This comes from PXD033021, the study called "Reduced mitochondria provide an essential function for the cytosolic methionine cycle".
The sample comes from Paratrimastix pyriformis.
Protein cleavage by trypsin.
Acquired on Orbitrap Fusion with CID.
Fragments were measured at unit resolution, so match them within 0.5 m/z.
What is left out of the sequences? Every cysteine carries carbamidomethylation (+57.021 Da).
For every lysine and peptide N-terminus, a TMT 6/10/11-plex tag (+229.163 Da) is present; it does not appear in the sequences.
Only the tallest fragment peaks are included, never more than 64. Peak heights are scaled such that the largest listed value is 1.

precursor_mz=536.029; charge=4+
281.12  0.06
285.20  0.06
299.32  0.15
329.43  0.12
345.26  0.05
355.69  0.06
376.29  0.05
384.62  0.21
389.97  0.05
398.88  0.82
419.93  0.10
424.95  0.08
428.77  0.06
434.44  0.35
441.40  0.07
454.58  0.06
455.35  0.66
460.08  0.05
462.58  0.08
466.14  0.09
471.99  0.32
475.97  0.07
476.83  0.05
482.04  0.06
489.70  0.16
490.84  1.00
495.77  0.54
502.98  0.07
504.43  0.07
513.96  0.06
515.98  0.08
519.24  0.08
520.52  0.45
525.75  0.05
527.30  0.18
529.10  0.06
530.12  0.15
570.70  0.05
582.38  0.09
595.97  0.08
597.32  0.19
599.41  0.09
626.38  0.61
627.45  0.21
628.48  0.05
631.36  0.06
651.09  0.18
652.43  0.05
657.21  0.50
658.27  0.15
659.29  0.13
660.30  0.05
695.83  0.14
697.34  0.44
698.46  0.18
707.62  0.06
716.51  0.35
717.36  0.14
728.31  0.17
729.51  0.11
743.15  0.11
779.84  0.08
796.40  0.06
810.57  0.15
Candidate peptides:
1. DDHLGALPDHLAPQQER, near certain, 99%
Mods: only the fixed ones; Molecular formula: C89[13C]4H146N27[15N]O30; Monoisotopic mass: 2140.0864 Da; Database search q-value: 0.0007; From protein: Hydrolase (PAPYR_455, A0ABQ8UVR1); Residues: 80-96; Observed mass: 2140.087 Da; Order taken from the database: G5-A6, P8-D9, P13-R17
Identified fragments: 299.32 b3++, 345.26 b1, 419.93 b6++, 434.44 b10+++, 460.08 b2, 489.70 y8++, 495.77 b12+++, 515.98 b8-H2O++ or y14+++, 582.38 b9++, 595.97 y10++, 597.32 b3, 651.09 b10++, 652.43 y11++, 657.21 y5, 658.27 y5 iso1, 716.51 y13++, 728.31 y6, 743.15 b12++